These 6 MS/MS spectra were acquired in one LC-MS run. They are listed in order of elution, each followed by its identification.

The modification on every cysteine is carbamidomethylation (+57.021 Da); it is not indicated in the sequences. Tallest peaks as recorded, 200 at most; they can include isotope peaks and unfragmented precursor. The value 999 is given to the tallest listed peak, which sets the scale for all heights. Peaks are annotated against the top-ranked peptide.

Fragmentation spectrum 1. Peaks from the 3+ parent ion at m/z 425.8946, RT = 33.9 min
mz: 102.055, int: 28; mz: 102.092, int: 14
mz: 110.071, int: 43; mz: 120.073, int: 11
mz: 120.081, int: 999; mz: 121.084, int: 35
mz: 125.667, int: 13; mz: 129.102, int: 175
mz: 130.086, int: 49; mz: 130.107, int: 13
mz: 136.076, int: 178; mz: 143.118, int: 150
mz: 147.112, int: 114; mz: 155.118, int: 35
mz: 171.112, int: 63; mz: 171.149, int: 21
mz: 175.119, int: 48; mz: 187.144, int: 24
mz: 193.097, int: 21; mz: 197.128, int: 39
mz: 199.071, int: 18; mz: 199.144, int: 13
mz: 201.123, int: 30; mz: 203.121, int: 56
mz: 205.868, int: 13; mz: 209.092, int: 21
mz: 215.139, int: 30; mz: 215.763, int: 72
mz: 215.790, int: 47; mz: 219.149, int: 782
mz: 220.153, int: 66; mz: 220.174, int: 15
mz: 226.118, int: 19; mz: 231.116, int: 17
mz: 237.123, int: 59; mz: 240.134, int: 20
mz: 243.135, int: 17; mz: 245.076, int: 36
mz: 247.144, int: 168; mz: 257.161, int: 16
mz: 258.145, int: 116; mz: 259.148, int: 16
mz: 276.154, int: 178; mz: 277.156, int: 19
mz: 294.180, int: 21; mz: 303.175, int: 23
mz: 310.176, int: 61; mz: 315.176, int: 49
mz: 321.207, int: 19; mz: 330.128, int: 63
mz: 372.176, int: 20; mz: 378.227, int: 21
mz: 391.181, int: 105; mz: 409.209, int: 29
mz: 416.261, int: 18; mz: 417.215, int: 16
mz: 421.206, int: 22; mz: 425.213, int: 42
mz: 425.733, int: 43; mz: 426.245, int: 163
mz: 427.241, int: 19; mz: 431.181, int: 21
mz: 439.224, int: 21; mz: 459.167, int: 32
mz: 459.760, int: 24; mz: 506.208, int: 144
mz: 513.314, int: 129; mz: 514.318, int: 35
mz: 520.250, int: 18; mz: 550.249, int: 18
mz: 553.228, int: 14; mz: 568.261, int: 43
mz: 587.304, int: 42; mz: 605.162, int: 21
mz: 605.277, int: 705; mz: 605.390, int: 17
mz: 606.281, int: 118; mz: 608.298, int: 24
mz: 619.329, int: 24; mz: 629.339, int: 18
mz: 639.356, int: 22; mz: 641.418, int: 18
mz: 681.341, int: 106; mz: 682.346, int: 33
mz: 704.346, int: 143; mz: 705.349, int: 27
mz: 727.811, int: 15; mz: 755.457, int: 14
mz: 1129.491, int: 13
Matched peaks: 102.055 is a1; 136.076 is immonium Y; 175.119 is y1; 245.076 is b2; 257.161 is y4 2+; 303.175 is y2; 321.207 is y5 2+; 378.227 is y6 2+; 416.261 is y3; 459.760 is y7 2+; 513.314 is y4; 514.318 is y4 iso1; 755.457 is y6
Assignment: EDLYNKPIQR [strong, 90%]
Explained intensity: 9% | Order not fixed by the main ion series: E1-D2

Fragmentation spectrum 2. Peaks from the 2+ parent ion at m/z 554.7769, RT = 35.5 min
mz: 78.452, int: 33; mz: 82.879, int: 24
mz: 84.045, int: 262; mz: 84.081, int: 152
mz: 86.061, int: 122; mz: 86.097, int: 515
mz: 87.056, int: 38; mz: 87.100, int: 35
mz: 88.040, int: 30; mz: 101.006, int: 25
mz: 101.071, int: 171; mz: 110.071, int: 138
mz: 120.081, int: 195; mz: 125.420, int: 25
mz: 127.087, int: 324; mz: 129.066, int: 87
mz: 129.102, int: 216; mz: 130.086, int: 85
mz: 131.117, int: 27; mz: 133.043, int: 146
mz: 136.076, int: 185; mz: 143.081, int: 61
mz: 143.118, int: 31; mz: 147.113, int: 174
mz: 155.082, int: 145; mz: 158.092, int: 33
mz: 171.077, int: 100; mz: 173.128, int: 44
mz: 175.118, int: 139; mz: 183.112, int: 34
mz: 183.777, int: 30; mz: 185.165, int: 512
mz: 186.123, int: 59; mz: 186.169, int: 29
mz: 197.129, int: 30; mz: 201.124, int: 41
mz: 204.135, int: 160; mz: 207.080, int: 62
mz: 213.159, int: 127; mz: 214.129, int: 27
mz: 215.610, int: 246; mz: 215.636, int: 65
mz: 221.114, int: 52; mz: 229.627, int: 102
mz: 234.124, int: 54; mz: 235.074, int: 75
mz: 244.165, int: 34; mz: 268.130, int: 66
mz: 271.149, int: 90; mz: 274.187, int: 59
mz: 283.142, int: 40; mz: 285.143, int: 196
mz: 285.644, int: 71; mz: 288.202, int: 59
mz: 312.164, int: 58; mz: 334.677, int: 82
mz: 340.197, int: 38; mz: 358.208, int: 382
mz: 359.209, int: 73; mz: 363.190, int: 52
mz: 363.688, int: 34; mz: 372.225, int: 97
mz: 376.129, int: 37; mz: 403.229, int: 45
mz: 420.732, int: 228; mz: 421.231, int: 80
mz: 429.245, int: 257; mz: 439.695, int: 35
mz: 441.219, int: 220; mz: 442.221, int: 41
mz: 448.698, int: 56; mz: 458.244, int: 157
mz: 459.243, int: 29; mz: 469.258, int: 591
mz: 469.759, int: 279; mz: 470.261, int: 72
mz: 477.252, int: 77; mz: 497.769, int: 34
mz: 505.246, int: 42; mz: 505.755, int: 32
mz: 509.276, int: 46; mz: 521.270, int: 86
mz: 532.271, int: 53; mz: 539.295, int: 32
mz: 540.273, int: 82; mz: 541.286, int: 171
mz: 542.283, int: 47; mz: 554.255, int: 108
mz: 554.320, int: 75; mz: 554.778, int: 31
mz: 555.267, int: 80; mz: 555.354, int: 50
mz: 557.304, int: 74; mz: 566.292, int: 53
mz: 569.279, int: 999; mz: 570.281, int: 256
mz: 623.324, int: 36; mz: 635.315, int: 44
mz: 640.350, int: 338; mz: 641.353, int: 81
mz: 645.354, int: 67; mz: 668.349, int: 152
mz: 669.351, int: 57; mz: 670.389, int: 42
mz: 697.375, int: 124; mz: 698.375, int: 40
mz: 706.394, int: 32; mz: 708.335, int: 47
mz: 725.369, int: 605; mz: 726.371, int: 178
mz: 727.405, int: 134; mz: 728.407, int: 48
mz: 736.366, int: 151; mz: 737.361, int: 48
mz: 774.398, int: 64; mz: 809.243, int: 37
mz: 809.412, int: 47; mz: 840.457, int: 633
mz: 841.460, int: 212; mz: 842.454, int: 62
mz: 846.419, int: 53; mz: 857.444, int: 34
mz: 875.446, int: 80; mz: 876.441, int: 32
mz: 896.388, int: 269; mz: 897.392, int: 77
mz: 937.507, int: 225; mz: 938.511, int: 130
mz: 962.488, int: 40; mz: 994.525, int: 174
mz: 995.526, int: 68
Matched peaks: 84.081 is immonium K-NH3; 86.097 is immonium L/I; 87.056 is immonium N; 87.100 is immonium L/I iso1; 129.102 is y1-H2O; 130.086 is y1-NH3; 133.043 is immonium C(cam); 136.076 is immonium Y; 147.113 is y1; 185.165 is a2; 186.123 is y2-H2O; 186.169 is a2 iso1; 204.135 is y2; 213.159 is b2; 340.197 is y4-H2O; 358.208 is y4; 359.209 is y4 iso1; 376.129 is internal-CTN; 439.695 is y8-H2O 2+; 448.698 is y8 2+; 505.246 is y9 2+; 521.270 is y5; 554.778 is prec 2+; 635.315 is y6; 736.366 is y7; 896.388 is y8; 897.392 is y8 iso1
Assignment: VLCTNYPGGK [very strong, 99%]
Explained intensity: 24% | Order not fixed by the main ion series: P7-G8

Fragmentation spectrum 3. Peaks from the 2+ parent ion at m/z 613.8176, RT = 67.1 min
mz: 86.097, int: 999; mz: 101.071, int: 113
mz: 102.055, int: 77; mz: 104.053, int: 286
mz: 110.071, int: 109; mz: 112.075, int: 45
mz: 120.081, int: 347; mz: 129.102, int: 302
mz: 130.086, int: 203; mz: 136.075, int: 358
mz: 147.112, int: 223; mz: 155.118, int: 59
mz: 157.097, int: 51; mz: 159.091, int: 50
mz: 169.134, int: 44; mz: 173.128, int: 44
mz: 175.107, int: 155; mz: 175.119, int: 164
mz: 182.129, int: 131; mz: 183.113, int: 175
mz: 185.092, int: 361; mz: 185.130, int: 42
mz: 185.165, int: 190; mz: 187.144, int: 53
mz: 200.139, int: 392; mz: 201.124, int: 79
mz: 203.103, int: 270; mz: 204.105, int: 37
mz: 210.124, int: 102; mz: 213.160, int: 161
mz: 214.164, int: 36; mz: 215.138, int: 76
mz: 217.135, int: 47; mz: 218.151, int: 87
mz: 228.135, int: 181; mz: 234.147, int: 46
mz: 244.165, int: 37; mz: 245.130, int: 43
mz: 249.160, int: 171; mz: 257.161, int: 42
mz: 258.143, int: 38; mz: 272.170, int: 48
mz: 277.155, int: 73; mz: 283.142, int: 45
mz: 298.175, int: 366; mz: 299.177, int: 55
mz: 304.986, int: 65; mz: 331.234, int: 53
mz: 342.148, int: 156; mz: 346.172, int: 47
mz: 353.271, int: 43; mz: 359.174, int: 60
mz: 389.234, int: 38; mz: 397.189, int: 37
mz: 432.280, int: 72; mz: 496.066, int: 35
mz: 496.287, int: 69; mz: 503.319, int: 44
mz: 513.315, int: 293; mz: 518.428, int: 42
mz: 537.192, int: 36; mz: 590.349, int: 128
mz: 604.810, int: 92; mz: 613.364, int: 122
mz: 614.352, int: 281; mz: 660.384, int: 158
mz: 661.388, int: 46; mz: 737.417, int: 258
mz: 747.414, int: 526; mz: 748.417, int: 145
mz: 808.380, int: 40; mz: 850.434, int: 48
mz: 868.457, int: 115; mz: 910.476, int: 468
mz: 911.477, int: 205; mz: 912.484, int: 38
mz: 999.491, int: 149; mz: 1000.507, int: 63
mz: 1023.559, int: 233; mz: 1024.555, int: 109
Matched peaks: 86.097 is immonium L/I; 101.071 is a1; 104.053 is immonium M; 120.081 is immonium F; 129.102 is y1-H2O; 130.086 is y1-NH3; 147.112 is y1; 185.130 is internal-LA; 187.144 is internal-TL-CO; 200.139 is a2; 201.124 is y2-NH3; 210.124 is b2-H2O; 215.138 is internal-TL; 218.151 is y2; 228.135 is b2; 331.234 is y3; 342.148 is b3-NH3; 359.174 is b3; 432.280 is y4; 503.319 is y5; 590.349 is y6; 604.810 is prec-H2O 2+; 737.417 is y7; 868.457 is y8; 999.491 is y9
Assignment: QVMMFSATLAK [very strong, 99%]
Explained intensity: 41% | Order not fixed by the main ion series: Q1-V2

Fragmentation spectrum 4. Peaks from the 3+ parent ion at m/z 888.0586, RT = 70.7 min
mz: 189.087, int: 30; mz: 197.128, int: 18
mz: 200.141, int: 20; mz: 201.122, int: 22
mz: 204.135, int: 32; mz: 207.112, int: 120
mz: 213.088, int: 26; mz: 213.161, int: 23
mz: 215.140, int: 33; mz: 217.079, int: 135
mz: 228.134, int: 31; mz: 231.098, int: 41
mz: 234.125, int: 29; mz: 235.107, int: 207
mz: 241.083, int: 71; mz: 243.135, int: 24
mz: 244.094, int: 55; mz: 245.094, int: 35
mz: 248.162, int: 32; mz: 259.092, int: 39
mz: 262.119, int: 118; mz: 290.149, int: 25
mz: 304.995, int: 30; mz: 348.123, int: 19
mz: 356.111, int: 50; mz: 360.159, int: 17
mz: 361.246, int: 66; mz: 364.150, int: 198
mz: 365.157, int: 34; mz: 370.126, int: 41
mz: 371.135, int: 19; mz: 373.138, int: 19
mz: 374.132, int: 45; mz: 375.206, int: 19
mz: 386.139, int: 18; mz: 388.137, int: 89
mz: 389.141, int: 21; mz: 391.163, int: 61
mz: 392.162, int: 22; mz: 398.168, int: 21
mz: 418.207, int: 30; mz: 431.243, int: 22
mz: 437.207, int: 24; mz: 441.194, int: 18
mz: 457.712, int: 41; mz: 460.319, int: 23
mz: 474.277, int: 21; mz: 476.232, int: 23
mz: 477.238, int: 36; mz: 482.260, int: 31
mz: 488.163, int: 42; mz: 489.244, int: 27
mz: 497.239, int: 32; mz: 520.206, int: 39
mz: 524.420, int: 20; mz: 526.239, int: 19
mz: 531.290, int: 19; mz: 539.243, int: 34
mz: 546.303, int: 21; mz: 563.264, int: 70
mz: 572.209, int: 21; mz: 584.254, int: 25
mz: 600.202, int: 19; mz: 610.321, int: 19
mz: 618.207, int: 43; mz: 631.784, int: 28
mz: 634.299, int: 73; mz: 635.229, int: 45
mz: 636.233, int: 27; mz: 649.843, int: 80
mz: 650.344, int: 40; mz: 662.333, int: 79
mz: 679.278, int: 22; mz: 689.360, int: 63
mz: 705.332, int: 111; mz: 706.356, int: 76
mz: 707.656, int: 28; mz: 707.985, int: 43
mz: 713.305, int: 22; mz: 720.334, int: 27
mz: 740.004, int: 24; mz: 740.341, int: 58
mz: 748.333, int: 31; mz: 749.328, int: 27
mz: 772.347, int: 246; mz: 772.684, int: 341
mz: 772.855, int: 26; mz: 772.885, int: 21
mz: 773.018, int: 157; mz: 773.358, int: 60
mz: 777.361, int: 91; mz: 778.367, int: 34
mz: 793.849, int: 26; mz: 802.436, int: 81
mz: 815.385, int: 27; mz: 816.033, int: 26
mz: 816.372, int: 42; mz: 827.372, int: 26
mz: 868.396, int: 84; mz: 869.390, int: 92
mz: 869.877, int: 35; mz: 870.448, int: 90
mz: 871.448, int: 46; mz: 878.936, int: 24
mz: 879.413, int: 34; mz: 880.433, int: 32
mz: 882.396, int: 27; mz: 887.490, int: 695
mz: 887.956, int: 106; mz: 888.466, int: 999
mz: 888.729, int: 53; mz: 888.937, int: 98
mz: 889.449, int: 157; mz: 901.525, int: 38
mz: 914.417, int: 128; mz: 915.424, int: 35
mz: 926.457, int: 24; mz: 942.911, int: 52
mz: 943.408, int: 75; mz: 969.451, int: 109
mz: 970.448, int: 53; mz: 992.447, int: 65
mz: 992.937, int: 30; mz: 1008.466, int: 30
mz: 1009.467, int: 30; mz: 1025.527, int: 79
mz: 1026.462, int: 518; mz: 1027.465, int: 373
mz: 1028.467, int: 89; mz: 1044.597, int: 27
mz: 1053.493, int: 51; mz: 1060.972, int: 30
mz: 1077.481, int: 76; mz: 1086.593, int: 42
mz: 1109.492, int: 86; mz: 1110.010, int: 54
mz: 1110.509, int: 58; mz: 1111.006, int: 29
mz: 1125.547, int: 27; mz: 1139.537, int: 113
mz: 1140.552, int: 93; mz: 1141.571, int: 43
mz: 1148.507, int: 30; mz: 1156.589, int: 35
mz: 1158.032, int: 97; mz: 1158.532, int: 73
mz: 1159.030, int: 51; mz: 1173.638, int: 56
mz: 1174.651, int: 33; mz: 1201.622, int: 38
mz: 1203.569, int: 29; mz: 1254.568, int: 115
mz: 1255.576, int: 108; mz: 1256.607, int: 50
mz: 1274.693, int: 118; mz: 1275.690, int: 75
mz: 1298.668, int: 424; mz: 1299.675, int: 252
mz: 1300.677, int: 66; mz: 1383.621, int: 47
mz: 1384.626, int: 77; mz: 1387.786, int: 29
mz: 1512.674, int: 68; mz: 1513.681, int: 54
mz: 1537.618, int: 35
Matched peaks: 189.087 is a2; 217.079 is b2; 290.149 is y2; 348.123 is b3; 418.207 is y3; 457.712 is y7 2+; 531.290 is y4; 539.243 is y8 2+; 631.784 is y10 2+; 662.333 is y5; 679.278 is b6; 772.347 is y19 3+; 772.684 is y19 3+ iso1; 773.018 is y19 3+ iso2; 773.358 is y19 3+ iso3; 777.361 is y6; 778.367 is y6 iso1; 816.033 is y20 3+; 816.372 is y20 3+ iso1; 882.396 is prec-NH3 3+; 914.417 is y7; 915.424 is y7 iso1; 942.911 is y15 2+; 943.408 is b16 2+; 992.447 is y16 2+; 1060.972 is y17 2+; 1077.481 is y8; 1109.492 is y18 2+; 1125.547 is b10; 1148.507 is y9; 1158.032 is y19 2+; 1158.532 is y19 2+ iso1; 1159.030 is y19 2+ iso2; 1537.618 is y12
Assignment: SEMPPHVFSICDNAYHDMLQDR [very strong, 99%]
Explained intensity: 20% | Order not fixed by the main ion series: S1-E2, F8-I10, C11-D12, D21-R22
Probably co-isolated: AYELPDGQVITIGNER, charge 2, m/z 887.95; its peaks: 235.107 is b2; 364.150 is b3; 477.238 is b4; 689.360 is y6; 1086.593 is y10; 1201.622 is y11; 1298.668 is y12; 1300.677 is b12

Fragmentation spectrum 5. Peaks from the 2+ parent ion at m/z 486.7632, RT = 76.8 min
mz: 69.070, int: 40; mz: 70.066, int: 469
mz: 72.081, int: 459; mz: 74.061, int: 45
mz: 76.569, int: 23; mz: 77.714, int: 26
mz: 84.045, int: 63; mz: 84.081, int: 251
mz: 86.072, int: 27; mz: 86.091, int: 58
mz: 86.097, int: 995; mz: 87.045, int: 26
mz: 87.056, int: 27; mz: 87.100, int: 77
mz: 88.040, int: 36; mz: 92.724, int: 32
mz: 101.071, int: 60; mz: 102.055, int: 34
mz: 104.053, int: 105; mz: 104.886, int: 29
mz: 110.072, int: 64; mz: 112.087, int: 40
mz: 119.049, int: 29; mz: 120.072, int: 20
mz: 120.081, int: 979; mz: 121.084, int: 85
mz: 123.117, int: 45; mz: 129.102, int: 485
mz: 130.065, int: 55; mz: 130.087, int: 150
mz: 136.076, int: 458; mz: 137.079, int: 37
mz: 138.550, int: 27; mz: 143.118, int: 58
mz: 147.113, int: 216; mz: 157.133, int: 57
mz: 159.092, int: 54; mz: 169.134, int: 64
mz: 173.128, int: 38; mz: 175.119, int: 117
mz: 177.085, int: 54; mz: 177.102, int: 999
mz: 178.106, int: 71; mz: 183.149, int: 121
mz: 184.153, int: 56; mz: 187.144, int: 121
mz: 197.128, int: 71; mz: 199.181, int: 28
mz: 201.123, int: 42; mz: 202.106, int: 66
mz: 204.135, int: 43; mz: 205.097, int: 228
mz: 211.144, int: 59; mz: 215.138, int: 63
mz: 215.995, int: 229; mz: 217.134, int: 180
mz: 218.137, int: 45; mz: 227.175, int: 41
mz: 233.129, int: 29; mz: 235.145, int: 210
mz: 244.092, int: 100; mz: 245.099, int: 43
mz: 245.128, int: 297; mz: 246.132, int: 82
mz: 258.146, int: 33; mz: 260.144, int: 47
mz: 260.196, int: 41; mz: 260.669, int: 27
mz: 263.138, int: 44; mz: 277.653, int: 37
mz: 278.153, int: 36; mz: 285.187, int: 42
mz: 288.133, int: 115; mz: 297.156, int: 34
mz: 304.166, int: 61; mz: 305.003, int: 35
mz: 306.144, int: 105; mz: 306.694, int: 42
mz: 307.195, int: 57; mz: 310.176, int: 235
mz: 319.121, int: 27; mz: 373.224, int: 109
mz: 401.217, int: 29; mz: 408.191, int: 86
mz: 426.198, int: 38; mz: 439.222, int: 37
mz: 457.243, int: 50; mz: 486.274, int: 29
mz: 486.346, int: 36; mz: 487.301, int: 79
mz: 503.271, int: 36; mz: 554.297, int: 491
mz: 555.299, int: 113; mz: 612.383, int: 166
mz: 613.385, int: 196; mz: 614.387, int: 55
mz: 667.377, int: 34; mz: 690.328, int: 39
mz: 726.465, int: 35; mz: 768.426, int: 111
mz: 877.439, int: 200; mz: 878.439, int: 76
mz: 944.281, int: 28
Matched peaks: 70.066 is immonium P; 74.061 is immonium T; 84.081 is immonium K-NH3; 86.097 is immonium L/I; 87.100 is immonium L/I iso1; 120.081 is immonium F; 121.084 is immonium F iso1; 129.102 is y1-H2O; 130.087 is y1-NH3; 136.076 is immonium Y; 137.079 is immonium Y iso1; 147.113 is y1; 177.102 is a2; 178.106 is a2 iso1; 183.149 is internal-LP-CO; 187.144 is internal-TL-CO; 197.128 is internal-TL-H2O; 205.097 is b2; 211.144 is internal-LP; 215.138 is internal-TL; 217.134 is internal-PF-CO; 218.137 is internal-PF-CO iso1; 245.128 is internal-PF; 246.132 is internal-PF iso1; 277.653 is y4 2+; 288.133 is b3-H2O; 306.144 is b3; 310.176 is y2; 401.217 is b4-H2O; 408.191 is internal-PFY; 457.243 is y3; 554.297 is y4; 555.299 is y4 iso1; 667.377 is y5; 768.426 is y6
Assignment: GFTLPFYK [very strong, 99%]
Explained intensity: 65% | Order not fixed by the main ion series: G1-F2

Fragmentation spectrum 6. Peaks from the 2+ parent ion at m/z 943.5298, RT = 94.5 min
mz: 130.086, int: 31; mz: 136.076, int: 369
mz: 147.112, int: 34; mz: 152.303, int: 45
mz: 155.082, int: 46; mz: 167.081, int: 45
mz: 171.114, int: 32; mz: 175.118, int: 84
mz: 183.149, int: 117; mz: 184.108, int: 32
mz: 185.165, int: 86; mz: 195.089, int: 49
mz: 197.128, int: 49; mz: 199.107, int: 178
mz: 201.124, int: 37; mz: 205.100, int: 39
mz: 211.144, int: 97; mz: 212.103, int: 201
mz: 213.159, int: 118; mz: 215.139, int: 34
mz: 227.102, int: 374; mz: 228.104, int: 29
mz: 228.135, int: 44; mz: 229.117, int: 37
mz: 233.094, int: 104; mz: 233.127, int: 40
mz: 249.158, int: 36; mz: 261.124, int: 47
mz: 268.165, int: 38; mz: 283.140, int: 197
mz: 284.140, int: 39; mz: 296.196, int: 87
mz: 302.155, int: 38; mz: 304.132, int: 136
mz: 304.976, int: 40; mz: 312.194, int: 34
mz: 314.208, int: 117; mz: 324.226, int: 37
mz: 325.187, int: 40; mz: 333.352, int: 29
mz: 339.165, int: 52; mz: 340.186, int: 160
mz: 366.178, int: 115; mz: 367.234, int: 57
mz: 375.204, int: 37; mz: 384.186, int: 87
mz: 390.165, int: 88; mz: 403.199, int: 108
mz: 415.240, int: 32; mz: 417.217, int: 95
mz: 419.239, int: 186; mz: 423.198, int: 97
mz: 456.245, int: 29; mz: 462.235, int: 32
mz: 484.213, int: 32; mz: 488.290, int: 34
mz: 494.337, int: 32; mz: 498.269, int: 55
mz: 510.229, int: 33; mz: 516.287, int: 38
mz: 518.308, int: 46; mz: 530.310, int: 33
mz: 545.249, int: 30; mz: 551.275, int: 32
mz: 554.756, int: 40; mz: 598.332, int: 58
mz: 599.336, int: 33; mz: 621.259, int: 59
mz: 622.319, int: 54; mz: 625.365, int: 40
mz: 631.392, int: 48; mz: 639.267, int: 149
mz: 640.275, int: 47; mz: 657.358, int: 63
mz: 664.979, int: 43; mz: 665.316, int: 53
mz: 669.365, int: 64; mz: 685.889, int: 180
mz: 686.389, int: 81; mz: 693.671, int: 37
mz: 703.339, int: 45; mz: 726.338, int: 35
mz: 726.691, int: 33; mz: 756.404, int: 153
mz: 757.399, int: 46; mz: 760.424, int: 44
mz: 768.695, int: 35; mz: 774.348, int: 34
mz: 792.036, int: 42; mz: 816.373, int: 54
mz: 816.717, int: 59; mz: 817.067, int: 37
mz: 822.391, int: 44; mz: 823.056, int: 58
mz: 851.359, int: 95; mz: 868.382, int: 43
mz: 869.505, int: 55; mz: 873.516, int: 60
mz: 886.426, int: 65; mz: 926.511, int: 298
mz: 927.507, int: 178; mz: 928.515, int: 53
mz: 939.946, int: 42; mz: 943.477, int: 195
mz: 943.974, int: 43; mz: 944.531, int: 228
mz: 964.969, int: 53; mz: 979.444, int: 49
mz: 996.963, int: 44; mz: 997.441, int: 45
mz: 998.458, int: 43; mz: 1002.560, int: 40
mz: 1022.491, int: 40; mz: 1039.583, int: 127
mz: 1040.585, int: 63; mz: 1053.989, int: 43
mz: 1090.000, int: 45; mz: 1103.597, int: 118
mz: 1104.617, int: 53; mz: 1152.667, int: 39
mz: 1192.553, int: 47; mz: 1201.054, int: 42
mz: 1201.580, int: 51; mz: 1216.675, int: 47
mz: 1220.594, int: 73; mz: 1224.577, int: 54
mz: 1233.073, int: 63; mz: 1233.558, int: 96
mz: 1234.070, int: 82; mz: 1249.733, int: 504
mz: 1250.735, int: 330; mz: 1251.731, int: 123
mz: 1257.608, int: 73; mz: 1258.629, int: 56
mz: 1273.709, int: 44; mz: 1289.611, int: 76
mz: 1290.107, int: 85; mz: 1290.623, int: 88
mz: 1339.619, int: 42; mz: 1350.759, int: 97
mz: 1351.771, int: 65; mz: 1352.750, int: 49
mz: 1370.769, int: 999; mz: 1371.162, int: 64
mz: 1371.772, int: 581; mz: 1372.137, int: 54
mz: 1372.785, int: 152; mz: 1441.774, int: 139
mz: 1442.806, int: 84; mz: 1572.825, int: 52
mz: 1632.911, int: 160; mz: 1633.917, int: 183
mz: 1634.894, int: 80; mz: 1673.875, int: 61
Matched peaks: 175.118 is y1; 185.165 is a2; 213.159 is b2; 268.165 is internal-PGL; 296.196 is b3-H2O; 304.132 is internal-TMA; 314.208 is b3; 417.217 is internal-LTMA; 419.239 is y3; 488.290 is a5; 498.269 is b5-H2O; 516.287 is b5; 518.308 is y4; 631.392 is y5; 685.889 is y12 2+; 686.389 is y12 2+ iso1; 760.424 is y6; 873.516 is y7; 1002.560 is y8; 1103.597 is y9; 1216.675 is y10; 1273.709 is y11; 1352.750 is y12-H2O; 1370.769 is y12; 1371.772 is y12 iso1; 1372.785 is y12 iso2; 1572.825 is y14; 1673.875 is y15
Assignment: VLTMAPGLTELEIVPFR [very strong, 99%]
Explained intensity: 27% | Order not fixed by the main ion series: V1-L2, M4-A5, P15-F16

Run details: Digested with trypsin. The measurements used Q Exactive HF-X as the mass spectrometer and HCD for fragmentation.